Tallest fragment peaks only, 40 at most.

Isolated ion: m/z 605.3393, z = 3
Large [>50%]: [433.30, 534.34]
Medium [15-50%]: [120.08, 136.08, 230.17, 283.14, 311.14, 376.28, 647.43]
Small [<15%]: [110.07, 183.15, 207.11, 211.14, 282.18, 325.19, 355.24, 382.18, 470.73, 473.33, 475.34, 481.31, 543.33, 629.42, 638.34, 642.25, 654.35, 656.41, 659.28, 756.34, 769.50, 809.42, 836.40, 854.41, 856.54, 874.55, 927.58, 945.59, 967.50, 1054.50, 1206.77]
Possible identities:
- FYAYNPLAGGLLTGK(+229.16) | 0.99
Formula: C84[13C]4H133N18[15N]O22; Theoretical neutral mass: 1812.9977 Da; Matched intensity: 79%; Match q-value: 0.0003; Taxon: Felis catus; Measured neutral mass: 1812.996 Da; Order not fixed by the main ion series: F1-Y2, Y4-N5
Assignments:
F immonium: 120.08
Y immonium: 136.08
internal PL-CO: 183.15
internal PL: 211.14
intact tag: 230.17
internal PLA: 282.18
a(2): 283.14
b(2): 311.14
internal NPL: 325.19
y(1): 376.28
b(3): 382.18
y(2): 433.30
y(3): 534.34
y(4)-H2O: 629.42
b(5)-NH3: 642.25
y(4): 647.43
b(5): 659.28
b(6): 756.34
y(7)-H2O: 856.54
y(7): 874.55
y(8)-H2O: 927.58
y(8): 945.59
b(10): 1054.50

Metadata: The sample derives from Felis catus. Conditions of this sample: material: kidney medulla. Proteins were cut into peptides with trypsin. MS used: Orbitrap Fusion Lumos.